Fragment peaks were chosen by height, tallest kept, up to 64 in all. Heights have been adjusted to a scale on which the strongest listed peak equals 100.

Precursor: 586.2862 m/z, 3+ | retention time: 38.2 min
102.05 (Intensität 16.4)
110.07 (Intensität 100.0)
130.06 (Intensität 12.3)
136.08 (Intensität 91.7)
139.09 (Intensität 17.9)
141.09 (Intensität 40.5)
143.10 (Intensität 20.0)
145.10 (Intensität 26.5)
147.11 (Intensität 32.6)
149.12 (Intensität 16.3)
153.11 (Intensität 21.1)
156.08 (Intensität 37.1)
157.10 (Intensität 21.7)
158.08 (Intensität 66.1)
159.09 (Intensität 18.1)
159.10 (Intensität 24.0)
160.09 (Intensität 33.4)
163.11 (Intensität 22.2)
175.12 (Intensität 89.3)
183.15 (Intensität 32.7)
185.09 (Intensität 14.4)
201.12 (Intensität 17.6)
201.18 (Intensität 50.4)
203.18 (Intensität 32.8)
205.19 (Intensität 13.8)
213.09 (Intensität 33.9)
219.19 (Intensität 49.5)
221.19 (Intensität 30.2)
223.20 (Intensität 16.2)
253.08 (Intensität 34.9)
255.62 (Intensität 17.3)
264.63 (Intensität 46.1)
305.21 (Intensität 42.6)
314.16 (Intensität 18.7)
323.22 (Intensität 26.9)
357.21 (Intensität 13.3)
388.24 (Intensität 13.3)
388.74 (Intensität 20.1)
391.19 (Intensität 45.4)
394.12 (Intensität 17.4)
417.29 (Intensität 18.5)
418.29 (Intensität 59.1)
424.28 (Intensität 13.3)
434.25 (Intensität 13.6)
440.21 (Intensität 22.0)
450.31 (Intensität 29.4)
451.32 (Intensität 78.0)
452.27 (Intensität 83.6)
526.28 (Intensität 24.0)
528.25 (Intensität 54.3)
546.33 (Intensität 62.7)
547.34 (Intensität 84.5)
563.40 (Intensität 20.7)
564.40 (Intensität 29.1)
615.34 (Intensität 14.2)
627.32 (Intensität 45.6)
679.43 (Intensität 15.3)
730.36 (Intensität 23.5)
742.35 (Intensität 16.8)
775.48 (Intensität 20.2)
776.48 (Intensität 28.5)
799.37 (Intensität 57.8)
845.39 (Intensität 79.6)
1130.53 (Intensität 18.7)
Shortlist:
1. (itraq8)-FYDDLGDVHTDR: 0.99
Formula: C70[13C]7H113N20[15N]O26
Theoretical neutral mass: 1755.8371 Da
Precursor mass error: -0.2 ppm
Explained intensity: 34%
Bond coverage: 9 of 11
Precursor neutral mass: 1755.837 Da
Specificity: one end was not made by the enzyme
Order taken from the database: F1-Y2, T10-D11
Peak identities:
102.05 (Intensität 16.4) (n/a)
110.07 (Intensität 100.0) (Imm-H)
130.06 (Intensität 12.3) (n/a)
136.08 (Intensität 91.7) (Imm-Y)
139.09 (Intensität 17.9) (n/a)
141.09 (Intensität 40.5) (n/a)
143.10 (Intensität 20.0) (n/a)
145.10 (Intensität 26.5) (n/a)
147.11 (Intensität 32.6) (n/a)
149.12 (Intensität 16.3) (n/a)
153.11 (Intensität 21.1) (n/a)
156.08 (Intensität 37.1) (n/a)
157.10 (Intensität 21.7) (n/a)
158.08 (Intensität 66.1) (n/a)
159.09 (Intensität 18.1) (n/a)
159.10 (Intensität 24.0) (n/a)
160.09 (Intensität 33.4) (n/a)
163.11 (Intensität 22.2) (n/a)
175.12 (Intensität 89.3) (y1)
183.15 (Intensität 32.7) (n/a)
185.09 (Intensität 14.4) (n/a)
201.12 (Intensität 17.6) (n/a)
201.18 (Intensität 50.4) (n/a)
203.18 (Intensität 32.8) (n/a)
205.19 (Intensität 13.8) (n/a)
213.09 (Intensität 33.9) (n/a)
219.19 (Intensität 49.5) (n/a)
221.19 (Intensität 30.2) (n/a)
223.20 (Intensität 16.2) (n/a)
253.08 (Intensität 34.9) (n/a)
255.62 (Intensität 17.3) (y4-H2O²⁺)
264.63 (Intensität 46.1) (y4²⁺)
305.21 (Intensität 42.6) (n/a)
314.16 (Intensität 18.7) (y5²⁺)
323.22 (Intensität 26.9) (n/a)
357.21 (Intensität 13.3) (n/a)
388.24 (Intensität 13.3) (n/a)
388.74 (Intensität 20.1) (n/a)
391.19 (Intensität 45.4) (y3)
394.12 (Intensität 17.4) (internal YDD)
417.29 (Intensität 18.5) (n/a)
418.29 (Intensität 59.1) (n/a)
424.28 (Intensität 13.3) (a1)
434.25 (Intensität 13.6) (n/a)
440.21 (Intensität 22.0) (n/a)
450.31 (Intensität 29.4) (n/a)
451.32 (Intensität 78.0) (n/a)
452.27 (Intensität 83.6) (n/a)
526.28 (Intensität 24.0) (n/a)
528.25 (Intensität 54.3) (y4)
546.33 (Intensität 62.7) (n/a)
547.34 (Intensität 84.5) (n/a)
563.40 (Intensität 20.7) (n/a)
564.40 (Intensität 29.1) (n/a)
615.34 (Intensität 14.2) (b2)
627.32 (Intensität 45.6) (y5)
679.43 (Intensität 15.3) (n/a)
730.36 (Intensität 23.5) (b3)
742.35 (Intensität 16.8) (y6)
775.48 (Intensität 20.2) (n/a)
776.48 (Intensität 28.5) (n/a)
799.37 (Intensität 57.8) (y7)
845.39 (Intensität 79.6) (b4)
1130.53 (Intensität 18.7) (b7)

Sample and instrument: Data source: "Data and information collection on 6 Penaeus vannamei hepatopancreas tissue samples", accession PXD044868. The sample under study is from Penaeus vannamei. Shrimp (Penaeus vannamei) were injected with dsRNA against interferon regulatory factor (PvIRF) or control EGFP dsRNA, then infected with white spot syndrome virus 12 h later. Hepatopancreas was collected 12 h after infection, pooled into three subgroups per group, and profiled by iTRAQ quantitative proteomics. Sample details: material: hepatopancreas; treatment: white spot syndrome virus infection; time: 12 h post infection. The digesting enzyme was trypsin. Acquisition was done on Q Exactive HF.